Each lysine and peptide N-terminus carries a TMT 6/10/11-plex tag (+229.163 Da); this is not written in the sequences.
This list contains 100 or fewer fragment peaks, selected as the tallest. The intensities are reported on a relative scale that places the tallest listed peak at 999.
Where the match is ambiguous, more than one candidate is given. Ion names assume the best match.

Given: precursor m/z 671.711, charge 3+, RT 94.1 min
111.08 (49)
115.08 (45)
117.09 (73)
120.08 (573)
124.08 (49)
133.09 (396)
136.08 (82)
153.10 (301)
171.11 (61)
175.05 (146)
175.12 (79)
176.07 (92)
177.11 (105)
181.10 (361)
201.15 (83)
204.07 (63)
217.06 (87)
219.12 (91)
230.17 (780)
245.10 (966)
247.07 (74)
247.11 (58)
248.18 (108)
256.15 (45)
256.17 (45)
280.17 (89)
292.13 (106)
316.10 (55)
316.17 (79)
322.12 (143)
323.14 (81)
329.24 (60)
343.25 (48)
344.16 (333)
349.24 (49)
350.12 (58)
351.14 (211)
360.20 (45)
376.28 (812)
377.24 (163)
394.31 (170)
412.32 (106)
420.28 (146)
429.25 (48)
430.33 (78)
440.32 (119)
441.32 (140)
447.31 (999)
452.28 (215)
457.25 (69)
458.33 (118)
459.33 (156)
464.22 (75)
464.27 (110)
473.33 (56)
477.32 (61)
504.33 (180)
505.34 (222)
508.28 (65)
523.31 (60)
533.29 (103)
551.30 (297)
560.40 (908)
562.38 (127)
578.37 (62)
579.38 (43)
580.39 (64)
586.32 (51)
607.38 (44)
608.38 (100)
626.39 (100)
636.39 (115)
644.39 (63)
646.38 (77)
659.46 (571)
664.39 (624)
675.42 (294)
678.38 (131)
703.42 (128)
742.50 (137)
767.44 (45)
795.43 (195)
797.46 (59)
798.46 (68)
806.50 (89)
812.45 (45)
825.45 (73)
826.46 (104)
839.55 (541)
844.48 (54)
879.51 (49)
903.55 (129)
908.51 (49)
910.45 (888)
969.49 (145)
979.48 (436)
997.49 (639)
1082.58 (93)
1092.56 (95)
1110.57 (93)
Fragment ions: 376.28 = y1 +K, 447.31 = y2 +A, 560.40 = y3 +L, 659.46 = y4 +V, 806.50 = y5 +M(+15.99), 903.55 = y6 +P, 452.28 = y6(2+), 377.24 = b1 +F, 464.27 = b2 +S, 551.30 = b3 +S, 664.39 = b4 +L, 795.43 = b5 +M, 910.45 = b6 +D, 997.49 = b7 +S, 1110.57 = b8 +I, 742.50 = y5-64, 839.55 = y6-64, 420.28 = y6-64(2+), 533.29 = b3-18, 646.38 = b4-18, 979.48 = b7-18, 1092.56 = b8-18, 349.24 = a1, 523.31 = a3, 636.39 = a4, 767.44 = a5, 969.49 = a7, 1082.58 = a8, 219.12 = int M(+15.99)V-28, 245.10 = int PM(+15.99), 247.07 = int MD, 247.11 = int M(+15.99)V, 344.16 = int PM(+15.99)V, 360.20 = int M(+15.99)VL, 457.25 = int IPM(+15.99)V, 120.08 = imm. F, 230.17 = cleaved tag
Leading candidate: FSSLMDSIPM(+15.99)VLAK
Est. probability: 0.99
Calculated mass: 2012.1092 Da
Share of listed intensity explained: 64%
Bond coverage: 13 of 13
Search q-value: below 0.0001
From protein: Nebulin (NEB, F6U1P4)
Residues: 2695-2708
Measured neutral mass: 2012.111 Da
Order taken from the database: none

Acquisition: The specimen is from Equus caballus. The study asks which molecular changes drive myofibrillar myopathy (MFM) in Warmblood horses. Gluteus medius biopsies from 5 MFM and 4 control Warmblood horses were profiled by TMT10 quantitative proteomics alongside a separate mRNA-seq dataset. Proteolytic enzyme: trypsin. What were the spectra measured on? Q Exactive HF.